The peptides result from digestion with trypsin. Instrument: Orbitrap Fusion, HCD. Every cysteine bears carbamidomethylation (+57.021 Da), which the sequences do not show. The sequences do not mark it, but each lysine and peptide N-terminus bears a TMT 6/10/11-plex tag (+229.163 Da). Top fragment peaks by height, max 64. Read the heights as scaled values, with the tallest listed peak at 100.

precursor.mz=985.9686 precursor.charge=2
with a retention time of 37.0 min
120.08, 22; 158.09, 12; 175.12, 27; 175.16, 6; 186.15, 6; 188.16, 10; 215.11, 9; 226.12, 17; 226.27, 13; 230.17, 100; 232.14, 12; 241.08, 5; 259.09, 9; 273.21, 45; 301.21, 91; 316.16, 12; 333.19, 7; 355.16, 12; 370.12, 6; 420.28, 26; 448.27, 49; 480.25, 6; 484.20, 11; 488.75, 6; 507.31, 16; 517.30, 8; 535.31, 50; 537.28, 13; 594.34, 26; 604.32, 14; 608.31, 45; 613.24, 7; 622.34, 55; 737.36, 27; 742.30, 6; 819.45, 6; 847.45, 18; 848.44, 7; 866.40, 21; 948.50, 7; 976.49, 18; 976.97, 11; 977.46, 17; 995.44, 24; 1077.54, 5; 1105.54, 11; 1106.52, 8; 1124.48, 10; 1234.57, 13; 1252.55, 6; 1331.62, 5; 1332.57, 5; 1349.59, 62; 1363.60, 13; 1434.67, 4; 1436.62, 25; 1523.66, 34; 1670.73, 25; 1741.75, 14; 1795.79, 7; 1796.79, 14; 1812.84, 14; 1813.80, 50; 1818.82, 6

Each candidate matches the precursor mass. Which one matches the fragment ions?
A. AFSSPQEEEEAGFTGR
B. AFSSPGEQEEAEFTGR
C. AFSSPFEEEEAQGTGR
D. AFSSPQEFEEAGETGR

A.

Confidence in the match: 0.99
Peak assignments: y1 at 175.12 | y2 at 232.14 | y3 at 333.19 | y4 at 480.25 | y5 at 537.28 | y6 at 608.31 | y7 at 737.36 | y8 at 866.40 | y9 at 995.44 | y10 at 1124.48 | y11 at 1252.55 | y12 at 1349.59 | y13 at 1436.62 | y14 at 1523.66 | y15 at 1670.73 | b1 at 301.21 | b2 at 448.27 | b3 at 535.31 | b4 at 622.34 | b6 at 847.45 | b7 at 976.49 | b8 at 1105.54 | b9 at 1234.57 | b10 at 1363.60 | b11 at 1434.67 | y1-NH3 at 158.09 | y2-NH3 at 215.11 | y3-NH3 at 316.16 | y12-NH3 at 1332.57 | b3-H2O at 517.30 | b4-H2O at 604.32 | a1 at 273.21 | a2 at 420.28 | a3 at 507.31 | a4 at 594.34 | a6 at 819.45 | a7 at 948.50 | a8 at 1077.54 | precursor-H2O²⁺ at 976.97 | precursor-NH3²⁺ at 977.46 | internal PQ at 226.12 | internal EE-H2O at 241.08 | internal EE at 259.09 | internal PQE at 355.16 | internal PQEE at 484.20 | internal PQEEE at 613.24 | imm. F at 120.08 | whole tag at 230.17